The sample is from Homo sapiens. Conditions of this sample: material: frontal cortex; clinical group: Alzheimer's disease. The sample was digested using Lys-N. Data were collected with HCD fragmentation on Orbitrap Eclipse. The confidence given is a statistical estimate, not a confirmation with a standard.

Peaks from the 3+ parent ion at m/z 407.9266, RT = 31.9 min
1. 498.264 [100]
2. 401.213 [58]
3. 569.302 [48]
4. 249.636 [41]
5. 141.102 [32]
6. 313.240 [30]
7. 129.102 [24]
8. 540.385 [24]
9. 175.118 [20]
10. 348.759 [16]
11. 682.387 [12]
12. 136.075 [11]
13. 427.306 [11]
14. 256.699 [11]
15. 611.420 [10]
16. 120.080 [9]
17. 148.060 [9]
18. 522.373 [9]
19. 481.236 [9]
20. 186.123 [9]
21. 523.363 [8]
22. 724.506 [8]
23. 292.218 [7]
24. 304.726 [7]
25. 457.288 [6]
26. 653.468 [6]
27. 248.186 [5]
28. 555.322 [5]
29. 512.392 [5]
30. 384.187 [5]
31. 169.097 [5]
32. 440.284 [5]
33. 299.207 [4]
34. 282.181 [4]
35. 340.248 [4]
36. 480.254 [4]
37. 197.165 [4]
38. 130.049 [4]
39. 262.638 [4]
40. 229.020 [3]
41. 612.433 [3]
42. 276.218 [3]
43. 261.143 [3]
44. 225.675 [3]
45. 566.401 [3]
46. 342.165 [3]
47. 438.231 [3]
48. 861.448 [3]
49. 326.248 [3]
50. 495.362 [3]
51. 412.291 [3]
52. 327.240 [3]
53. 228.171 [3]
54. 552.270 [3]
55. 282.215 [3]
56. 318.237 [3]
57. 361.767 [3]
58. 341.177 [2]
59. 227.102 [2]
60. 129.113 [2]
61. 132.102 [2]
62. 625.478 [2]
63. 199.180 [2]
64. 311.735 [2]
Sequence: (+57.02)-KIKIIAPPER
Probability correct: 0.65
Alternatives: K(+57.02)IKIIAPPER, 0.25
The site of the modification is ambiguous.
Observed mass: 1220.758 Da
Identified fragments (top candidate):
498.264: y4
401.213: y3
569.302: y5
249.636: y4^2
141.102: b2-H2O^2
540.385: b4
175.118: y1
682.387: y6
427.306: b3
522.373: b4-H2O
481.236: y4-NH3
186.123: b1
523.363: b4-NH3
724.506: b6
653.468: b5
512.392: a4
384.187: y3-NH3
169.097: internal-AP
299.207: b2
282.181: b2-NH3
480.254: y4-H2O
327.240: b5^2
552.270: y5-NH3
227.102: internal-PE
129.113: imm. R
625.478: a5